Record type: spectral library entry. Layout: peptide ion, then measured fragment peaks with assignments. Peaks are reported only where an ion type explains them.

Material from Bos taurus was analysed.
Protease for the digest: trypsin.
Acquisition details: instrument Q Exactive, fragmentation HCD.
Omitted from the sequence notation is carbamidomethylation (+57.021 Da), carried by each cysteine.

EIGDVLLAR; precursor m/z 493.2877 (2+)
• m=175.118;h=22.6 = y(1)+
• m=215.139;h=71.3 = a(2)+
• m=225.123;h=14.5 = b(2)-H2O+
• m=243.133;h=8.7 = b(2)+
• m=246.156;h=22.3 = y(2)+
• m=272.123;h=8.8 = int. GDV
• m=282.143;h=6.3 = b(3)-H2O+
• m=359.240;h=42.9 = y(3)+
• m=397.171;h=32.9 = b(4)-H2O+
• m=472.324;h=65.4 = y(4)+
• m=496.238;h=14.3 = b(5)-H2O+
• m=571.393;h=41.6 = y(5)+
• m=686.415;h=12.5 = y(6)+
• m=743.439;h=100.0 = y(7)+
Match confidence: 99%

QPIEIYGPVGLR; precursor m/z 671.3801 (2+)
• m=175.119;h=14.9 = y(1)+
• m=208.108;h=13.9 = b(2)-H2O+
• m=451.218;h=23.7 = b(4)-NH3+
• m=598.365;h=22.4 = y(6)+
• m=662.369;h=100.0 = p-H2O++
• m=761.430;h=48.9 = y(7)+
• m=874.504;h=14.4 = y(8)+
• m=980.514;h=17.2 = b(9)-NH3+
• m=1003.564;h=8.4 = y(9)+
• m=1116.624;h=11.8 = y(10)+
Match confidence: 99%

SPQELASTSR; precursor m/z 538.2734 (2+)
• m=157.097;h=45.1 = a(2)+
• m=167.081;h=17.2 = b(2)-H2O+
• m=175.119;h=33.2 = y(1)+
• m=185.092;h=52.6 = b(2)+
• m=363.196;h=18.9 = y(3)+
• m=424.188;h=66.6 = b(4)-H2O+
• m=437.224;h=43.8 = y(8)-H2O++
• m=442.194;h=34.0 = b(4)+
• m=450.232;h=44.6 = y(4)+
• m=486.244;h=29.8 = y(9)-NH3++
• m=494.756;h=65.8 = y(9)++
• m=521.269;h=94.4 = y(5)+
• m=634.356;h=64.2 = y(6)+
• m=763.393;h=100.0 = y(7)+
• m=874.418;h=30.1 = y(8)-NH3+
• m=891.455;h=81.8 = y(8)+
Match confidence: 99%